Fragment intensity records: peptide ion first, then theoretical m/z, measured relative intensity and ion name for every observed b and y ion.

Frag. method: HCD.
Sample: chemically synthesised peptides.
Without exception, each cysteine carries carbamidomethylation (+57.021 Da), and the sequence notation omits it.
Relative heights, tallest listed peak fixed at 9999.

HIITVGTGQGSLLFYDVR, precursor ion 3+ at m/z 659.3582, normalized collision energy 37
-----
- 175.12 = 2400 (y1+)
- 251.15 = 2400 (b2+)
- 274.19 = 9999 (y2+)
- 364.23 = 1500 (b3+)
- 389.21 = 700 (y3+)
- 465.28 = 1899 (b4+)
- 482.76 = 900 (b10++)
- 552.28 = 1700 (y4+)
- 564.35 = 1200 (b5+)
- 621.37 = 1600 (b6+)
- 699.35 = 6201 (y5+)
- 722.42 = 700 (b7+)
- 756.40 = 500 (y14++)
- 812.43 = 4599 (y6+)
- 925.51 = 1400 (y7+)
- 1012.55 = 1100 (y8+)
- 1051.55 = 1200 (b11+)
- 1069.57 = 2500 (y9+)
-----

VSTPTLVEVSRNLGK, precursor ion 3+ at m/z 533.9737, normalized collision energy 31
-----
- 147.11 = 800 (y1+)
- 159.11 = 1600 (y3++)
- 187.11 = 1600 (b2+)
- 204.13 = 1000 (y2+)
- 294.18 = 600 (y5++)
- 317.22 = 200 (y3+)
- 387.24 = 300 (y7++)
- 431.26 = 200 (y4+)
- 451.76 = 500 (y8++)
- 501.29 = 1700 (y9++)
- 557.83 = 1400 (y10++)
- 587.36 = 200 (y5+)
- 599.34 = 500 (b6+)
- 608.36 = 2300 (y11++)
- 656.88 = 9999 (y12++)
- 674.39 = 700 (y6+)
- 698.41 = 300 (b7+)
- 698.89 = 200 (b13++)
- 707.41 = 3501 (y13++)
- 750.92 = 3300 (y14++)
- 773.46 = 700 (y7+)
- 902.51 = 1300 (y8+)
- 1001.57 = 1000 (y9+)
- 1114.66 = 300 (y10+)
- 1215.71 = 200 (y11+)
- 1312.76 = 100 (y12+)
-----

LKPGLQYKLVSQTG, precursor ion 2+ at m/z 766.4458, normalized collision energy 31
-----
- 177.09 = 1500 (y2+)
- 242.19 = 3501 (b2+)
- 305.15 = 600 (y3+)
- 392.18 = 900 (y4+)
- 491.25 = 200 (y5+)
- 604.33 = 300 (y6+)
- 614.38 = 200 (b11++)
- 645.86 = 9999 (y12++)
- 678.41 = 300 (b12++)
- 709.90 = 1300 (y13++)
- 728.93 = 300 (b13++)
- 732.43 = 700 (y7+)
- 800.47 = 1500 (b7+)
- 895.49 = 1100 (y8+)
- 928.56 = 200 (b8+)
- 1023.55 = 700 (y9+)
- 1041.65 = 300 (b9+)
- 1136.63 = 300 (y10+)
- 1140.71 = 1200 (b10+)
- 1193.65 = 700 (y11+)
- 1227.75 = 200 (b11+)
- 1290.71 = 5000 (y12+)
-----

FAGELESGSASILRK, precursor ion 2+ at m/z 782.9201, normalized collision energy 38
-----
- 147.11 = 400 (y1+)
- 219.11 = 5200 (b2+)
- 276.13 = 4499 (b3+)
- 303.21 = 700 (y2+)
- 405.18 = 2099 (b4+)
- 416.30 = 900 (y3+)
- 459.77 = 300 (y9++)
- 518.26 = 200 (b5+)
- 529.38 = 700 (y4+)
- 580.84 = 400 (y11++)
- 616.41 = 1500 (y5+)
- 645.36 = 300 (y12++)
- 673.87 = 200 (y13++)
- 687.45 = 1500 (y6+)
- 774.48 = 1500 (y7+)
- 831.50 = 4499 (y8+)
- 918.54 = 9999 (y9+)
- 1047.58 = 7402 (y10+)
- 1160.66 = 3798 (y11+)
- 1289.71 = 500 (y12+)
- 1346.73 = 1800 (y13+)
- 1417.76 = 300 (y14+)
-----

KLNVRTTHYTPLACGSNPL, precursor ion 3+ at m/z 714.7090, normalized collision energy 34
-----
- 132.10 = 100 (y1+)
- 229.15 = 9999 (y2+)
- 343.20 = 300 (y3+)
- 475.78 = 400 (b8++)
- 557.31 = 600 (b9++)
- 607.84 = 1800 (b10++)
- 656.36 = 500 (b11++)
- 712.90 = 900 (b12++)
- 748.42 = 1100 (b13++)
- 813.49 = 100 (b7+)
- 828.44 = 300 (b14++)
- 856.95 = 200 (b15++)
- 900.46 = 200 (b16++)
- 950.55 = 300 (b8+)
- 957.49 = 700 (b17++)
- 1113.62 = 300 (b9+)
- 1214.66 = 400 (b10+)
-----

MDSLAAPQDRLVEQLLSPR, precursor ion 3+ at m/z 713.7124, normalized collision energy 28
-----
- 175.12 = 300 (y1+)
- 247.07 = 1600 (b2+)
- 334.11 = 1500 (b3+)
- 359.20 = 400 (y3+)
- 447.19 = 200 (b4+)
- 472.29 = 500 (y4+)
- 518.23 = 500 (b5+)
- 585.37 = 300 (y5+)
- 589.27 = 400 (b6+)
- 605.87 = 500 (y10++)
- 727.41 = 300 (y12++)
- 775.94 = 9999 (y13++)
- 777.88 = 200 (b14++)
- 811.45 = 6801 (y14++)
- 834.42 = 400 (b15++)
- 842.47 = 400 (y7+)
- 846.97 = 8900 (y15++)
- 903.52 = 1700 (y16++)
- 947.03 = 3701 (y17++)
- 1004.54 = 1600 (y18++)
-----

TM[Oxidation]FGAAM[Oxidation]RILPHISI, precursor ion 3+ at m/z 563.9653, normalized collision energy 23
-----
- 132.10 = 100 (y1+)
- 219.13 = 1000 (y2+)
- 249.09 = 4199 (b2+)
- 332.22 = 400 (y3+)
- 396.16 = 600 (b3+)
- 506.24 = 200 (b9++)
- 548.32 = 100 (y9++)
- 562.78 = 400 (b10++)
- 566.33 = 900 (y5+)
- 583.84 = 300 (y10++)
- 619.36 = 200 (y11++)
- 647.87 = 2700 (y12++)
- 679.84 = 1800 (b12++)
- 721.40 = 9999 (y13++)
- 736.38 = 800 (b13++)
- 794.92 = 400 (y14++)
-----

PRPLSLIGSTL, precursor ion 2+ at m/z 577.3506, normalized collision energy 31
-----
- 132.10 = 1999 (y1+)
- 233.15 = 6098 (y2+)
- 254.16 = 2500 (b2+)
- 332.71 = 1400 (b6++)
- 389.25 = 1000 (b7++)
- 417.76 = 1400 (b8++)
- 461.28 = 600 (b9++)
- 464.30 = 800 (b4+)
- 490.29 = 600 (y5+)
- 551.33 = 1400 (b5+)
- 664.41 = 9999 (b6+)
- 777.50 = 6899 (b7+)
- 834.52 = 7797 (b8+)
- 921.55 = 3999 (b9+)
- 1022.60 = 900 (b10+)
-----

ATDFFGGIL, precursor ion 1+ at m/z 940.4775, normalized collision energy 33
-----
- 173.09 = 1500 (b2+)
- 245.19 = 500 (y2+)
- 288.12 = 9999 (b3+)
- 359.23 = 200 (y4+)
- 435.19 = 4399 (b4+)
- 506.30 = 500 (y5+)
- 582.26 = 800 (b5+)
- 639.28 = 400 (b6+)
- 696.30 = 2500 (b7+)
- 809.38 = 400 (b8+)
-----

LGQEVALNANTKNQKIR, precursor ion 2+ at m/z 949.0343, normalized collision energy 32
-----
- 171.11 = 900 (b2+)
- 175.12 = 3899 (y1+)
- 288.20 = 1899 (y2+)
- 299.17 = 6000 (b3+)
- 416.30 = 1600 (y3+)
- 428.21 = 7402 (b4+)
- 501.30 = 200 (y8++)
- 527.28 = 2400 (b5+)
- 536.81 = 200 (y9++)
- 544.36 = 1600 (y4+)
- 593.84 = 900 (y10++)
- 598.32 = 3701 (b6+)
- 650.38 = 1400 (y11++)
- 658.40 = 3501 (y5+)
- 685.90 = 3000 (y12++)
- 711.40 = 1100 (b7+)
- 735.43 = 2700 (y13++)
- 786.49 = 1999 (y6+)
- 799.95 = 1300 (y14++)
- 825.45 = 300 (b8+)
- 861.98 = 100 (b16++)
- 863.98 = 900 (y15++)
- 887.54 = 2099 (y7+)
- 892.49 = 1600 (y16++)
- 896.48 = 700 (b9+)
- 1001.59 = 3999 (y8+)
- 1072.62 = 5400 (y9+)
- 1186.67 = 9999 (y10+)
- 1299.75 = 6298 (y11+)
- 1370.79 = 8700 (y12+)
- 1469.85 = 1899 (y13+)
- 1481.77 = 200 (b14+)
- 1598.90 = 500 (y14+)
- 1722.95 = 200 (b16+)
-----

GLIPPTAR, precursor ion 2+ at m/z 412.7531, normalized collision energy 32
-----
- 171.11 = 1300 (b2+)
- 175.12 = 1000 (y1+)
- 222.63 = 1000 (y4++)
- 246.16 = 200 (y2+)
- 271.16 = 4799 (y5++)
- 284.20 = 100 (b3+)
- 347.20 = 300 (y3+)
- 444.26 = 4299 (y4+)
- 541.31 = 9999 (y5+)
- 654.39 = 600 (y6+)
-----

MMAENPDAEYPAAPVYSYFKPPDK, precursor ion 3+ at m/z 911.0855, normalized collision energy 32
-----
- 147.11 = 400 (y1+)
- 262.14 = 200 (y2+)
- 263.09 = 3501 (b2+)
- 334.13 = 2500 (b3+)
- 359.19 = 1000 (y3+)
- 456.25 = 9999 (y4+)
- 463.17 = 1000 (b4+)
- 491.26 = 200 (y8++)
- 572.79 = 700 (y9++)
- 577.21 = 1400 (b5+)
- 584.34 = 1800 (y5+)
- 670.85 = 1899 (y11++)
- 674.26 = 100 (b6+)
- 706.37 = 600 (y12++)
- 731.41 = 1200 (y6+)
- 789.29 = 300 (b7+)
- 790.41 = 1400 (y14++)
- 860.33 = 400 (b8+)
- 871.94 = 900 (y15++)
- 894.47 = 1200 (y7+)
- 981.50 = 2099 (y8+)
- 989.37 = 1500 (b9+)
- 1078.02 = 700 (y19++)
- 1144.57 = 2400 (y9+)
- 1152.43 = 1200 (b10+)
- 1243.64 = 400 (y10+)
- 1320.52 = 100 (b12+)
- 1340.69 = 4799 (y11+)
- 1391.56 = 300 (b13+)
- 1411.73 = 700 (y12+)
- 1482.76 = 300 (y13+)
- 1579.82 = 3798 (y14+)
- 1742.88 = 200 (y15+)
-----